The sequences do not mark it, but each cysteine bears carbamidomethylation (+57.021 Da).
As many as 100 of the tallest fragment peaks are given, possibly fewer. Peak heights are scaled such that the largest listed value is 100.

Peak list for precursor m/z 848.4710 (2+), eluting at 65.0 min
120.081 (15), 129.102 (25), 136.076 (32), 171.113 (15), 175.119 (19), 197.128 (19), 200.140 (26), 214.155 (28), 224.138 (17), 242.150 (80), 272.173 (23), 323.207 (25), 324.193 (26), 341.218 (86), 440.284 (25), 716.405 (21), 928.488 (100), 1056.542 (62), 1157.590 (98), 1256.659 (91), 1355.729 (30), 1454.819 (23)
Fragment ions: 175.119 -> y1; 716.405 -> y8; 928.488 -> y10; 1056.542 -> y12; 1157.590 -> y13; 1256.659 -> y14; 1355.729 -> y15; 242.150 -> b2; 341.218 -> b3; 440.284 -> b4; 224.138 -> b2-H2O; 323.207 -> b3-H2O; 324.193 -> b3-NH3; 214.155 -> a2
Call: QLVVVTGAPDSALAAAGR (fairly high, 90%)
Mods: none | Calculated mass: 1694.9315 Da | Error: -2.4 ppm | Explained intensity: 80% | Bond coverage: 8 of 17 | Neutral mass: 1694.927 Da

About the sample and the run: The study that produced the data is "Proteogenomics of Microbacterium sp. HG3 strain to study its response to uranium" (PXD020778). Organism(s): Microbacterium sp. The study examines the proteome of Microbacterium sp. HG3 exposed to 10 µM uranyl nitrate compared with unexposed control cultures. Samples were taken 30 min, 4 h and 24 h after exposure, and spectra were searched against a protein database derived from the strain's complete genome. Sample conditions: strain: HG3. Digestion of the proteins employed trypsin. Acquisition instrument: Q Exactive HF.